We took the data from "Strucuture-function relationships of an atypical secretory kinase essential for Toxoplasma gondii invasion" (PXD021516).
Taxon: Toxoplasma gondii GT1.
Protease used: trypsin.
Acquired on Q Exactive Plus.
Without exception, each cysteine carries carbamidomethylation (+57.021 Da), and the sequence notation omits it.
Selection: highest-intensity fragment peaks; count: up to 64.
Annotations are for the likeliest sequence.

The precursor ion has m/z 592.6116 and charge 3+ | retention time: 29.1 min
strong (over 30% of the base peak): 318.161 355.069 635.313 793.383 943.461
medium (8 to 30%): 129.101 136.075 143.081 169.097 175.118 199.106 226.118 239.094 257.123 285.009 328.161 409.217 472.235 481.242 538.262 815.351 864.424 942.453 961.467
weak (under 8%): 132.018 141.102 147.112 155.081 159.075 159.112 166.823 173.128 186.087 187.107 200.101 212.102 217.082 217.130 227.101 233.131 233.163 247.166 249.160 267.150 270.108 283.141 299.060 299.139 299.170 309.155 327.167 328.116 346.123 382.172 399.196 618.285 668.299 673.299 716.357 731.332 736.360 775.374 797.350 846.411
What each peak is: y1 = 175.118, y3 = 409.217, y4 = 538.262, y5 = 635.313, y5^2+ = 318.161, y6 = 736.360, y7 = 793.383, y8 = 864.424, y9 = 961.467, y9^2+ = 481.242, b2 = 143.081, b3 = 200.101, b4 = 328.161, b5 = 399.196, b9 = 815.351, y5-NH3 = 618.285, y5-H2O^2+ = 309.155, y7-H2O = 775.374, y8-H2O = 846.411, y9-H2O = 943.461, y9-H2O^2+ = 472.235, b5-NH3 = 382.172, b8-H2O = 668.299, b9-H2O = 797.350, int(PA-CO) = 141.102, int(AS) = 159.075, int(PA) = 169.097, int(GQ) = 186.087, int(TP) = 199.106, int(SE) = 217.082, int(PAG) = 226.118, int(EP) = 227.101, int(AGQ) = 257.123, int(PAGT) = 327.167, int(SEE) = 346.123
Putative IDs:
* AAGQAASEEPAGTPESFR: 0.99
Modified residues: none; Formula: C74H114N22O29; Matched intensity: 68%; Precursor neutral mass: 1774.813 Da